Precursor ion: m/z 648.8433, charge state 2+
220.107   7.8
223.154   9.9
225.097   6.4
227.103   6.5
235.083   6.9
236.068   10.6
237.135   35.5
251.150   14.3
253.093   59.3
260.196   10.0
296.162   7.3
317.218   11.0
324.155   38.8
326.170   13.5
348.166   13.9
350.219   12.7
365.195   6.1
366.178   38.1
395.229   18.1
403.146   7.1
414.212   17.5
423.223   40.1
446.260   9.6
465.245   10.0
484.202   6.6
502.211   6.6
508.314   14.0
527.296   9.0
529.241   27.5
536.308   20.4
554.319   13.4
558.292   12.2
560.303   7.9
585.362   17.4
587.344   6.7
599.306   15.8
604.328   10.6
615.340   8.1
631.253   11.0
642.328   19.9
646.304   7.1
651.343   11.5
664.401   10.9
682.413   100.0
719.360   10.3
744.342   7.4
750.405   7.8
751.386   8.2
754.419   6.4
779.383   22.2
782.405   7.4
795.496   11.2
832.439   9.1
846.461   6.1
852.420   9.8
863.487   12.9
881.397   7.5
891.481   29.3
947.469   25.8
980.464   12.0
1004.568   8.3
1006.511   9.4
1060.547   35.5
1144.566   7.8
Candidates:
- VHIDIDSAEIGK (near certain)
Modified residues: none
Chemical formula: C56H93N15O20
Theoretical neutral mass: 1295.6721 Da
Share of listed intensity explained: 20%
Bond coverage: 8 of 11
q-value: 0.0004
Specificity: one end was not made by the enzyme
Fragment assignments: 1060.547 is y10 | 237.135 is b2 | 947.469 is y9 | 599.306 is y11^2+ | 350.219 is b3 | 980.464 is b9 | 317.218 is y3 | 604.328 is y6 | 719.360 is y7 | 465.245 is b4 | 446.260 is y4 | 832.439 is y8

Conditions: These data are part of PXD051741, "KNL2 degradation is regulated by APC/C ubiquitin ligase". Derived from Arabidopsis thaliana. Sample details: extract: IgG bead affinity purification, in-gel tryptic digest. The peptides result from digestion with trypsin. Measurements were performed with maXis as the instrument.